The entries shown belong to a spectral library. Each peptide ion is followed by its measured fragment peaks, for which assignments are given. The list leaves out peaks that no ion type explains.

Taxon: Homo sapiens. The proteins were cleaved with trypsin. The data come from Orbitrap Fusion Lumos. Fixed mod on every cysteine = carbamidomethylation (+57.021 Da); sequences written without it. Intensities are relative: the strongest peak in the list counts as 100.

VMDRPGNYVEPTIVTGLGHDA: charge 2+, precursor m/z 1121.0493
[167.092,14] = int(GH-CO),[195.087,34] = int(GH),[201.125,5] = int(VT),[253.093,19] = int(HD),
[310.114,20] = int(GHD),[342.140,61] = y3,[365.191,7] = int(GLGH),[381.153,7] = y4-H2O,
[399.161,48] = y4,[423.198,7] = int(LGHD),[502.242,18] = b4,[512.245,12] = y5,
[569.267,33] = y6,[581.269,15] = b10^2+,[652.302,12] = y7-H2O,[670.314,56] = y7,
[769.383,29] = y8,[905.422,7] = a8,[933.424,6] = b8,[1004.490,17] = a9,
[1019.020,7] = b19^2+,[1032.489,29] = b9,[1068.013,8] = b20-NH3^2+,[1076.524,29] = b20^2+,
[1080.565,31] = y11,[1112.044,21] = parent-H2O^2+,[1133.537,19] = a10,[1161.533,100] = b10,
[1341.627,8] = b12-H2O,[1359.628,21] = b12,[1444.717,26] = a13,[1472.716,32] = b13,
[1543.784,30] = a14,[1571.783,44] = b14,[1644.840,14] = a15,[1672.827,24] = b15,
[1729.850,16] = b16,[1814.942,44] = a17,[1842.936,35] = b17,[1871.954,12] = a18,
[1899.955,53] = b18
Certainty: very high